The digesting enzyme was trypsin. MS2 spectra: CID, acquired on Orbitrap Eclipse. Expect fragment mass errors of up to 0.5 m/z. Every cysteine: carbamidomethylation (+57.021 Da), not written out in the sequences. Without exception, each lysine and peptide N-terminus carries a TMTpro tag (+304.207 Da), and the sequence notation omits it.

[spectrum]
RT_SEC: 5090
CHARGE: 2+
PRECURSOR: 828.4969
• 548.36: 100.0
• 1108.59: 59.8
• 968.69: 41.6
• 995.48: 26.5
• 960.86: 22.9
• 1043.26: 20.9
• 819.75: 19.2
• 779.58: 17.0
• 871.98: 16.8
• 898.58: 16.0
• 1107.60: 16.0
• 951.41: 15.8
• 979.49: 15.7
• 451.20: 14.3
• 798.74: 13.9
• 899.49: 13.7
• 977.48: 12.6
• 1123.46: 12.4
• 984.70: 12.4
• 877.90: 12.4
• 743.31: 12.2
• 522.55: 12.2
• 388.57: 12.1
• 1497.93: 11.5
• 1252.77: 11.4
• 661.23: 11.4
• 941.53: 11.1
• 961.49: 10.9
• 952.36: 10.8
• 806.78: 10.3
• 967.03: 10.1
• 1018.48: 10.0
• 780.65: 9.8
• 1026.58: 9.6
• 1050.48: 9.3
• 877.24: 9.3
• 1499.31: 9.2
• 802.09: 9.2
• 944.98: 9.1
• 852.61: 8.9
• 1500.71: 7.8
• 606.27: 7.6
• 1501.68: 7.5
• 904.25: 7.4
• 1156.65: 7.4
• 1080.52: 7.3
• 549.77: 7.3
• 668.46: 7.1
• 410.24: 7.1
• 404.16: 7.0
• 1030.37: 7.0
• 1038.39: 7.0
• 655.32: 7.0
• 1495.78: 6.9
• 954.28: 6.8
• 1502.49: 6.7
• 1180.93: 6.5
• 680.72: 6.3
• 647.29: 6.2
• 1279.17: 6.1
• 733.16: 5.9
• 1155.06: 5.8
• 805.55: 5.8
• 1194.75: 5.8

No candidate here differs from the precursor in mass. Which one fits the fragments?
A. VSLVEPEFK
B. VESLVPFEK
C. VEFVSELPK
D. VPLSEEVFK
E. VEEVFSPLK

Chosen: C (VEFVSELPK). Matched b and y ions stand at 3 for A, 5 for B, 11 for C, 3 for D and 6 for E.

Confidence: secure
Peak annotations:
m/z 451.20: y1
m/z 548.36: y2
m/z 661.23: y3
m/z 1123.46: y7
m/z 1252.77: y8
m/z 404.16: b1
m/z 779.58: b4
m/z 995.48: b6
m/z 1108.59: b7
m/z 977.48: b6-H2O
m/z 1080.52: a7
m/z 819.75: precursor-H2O^2
m/z 780.65: b4+i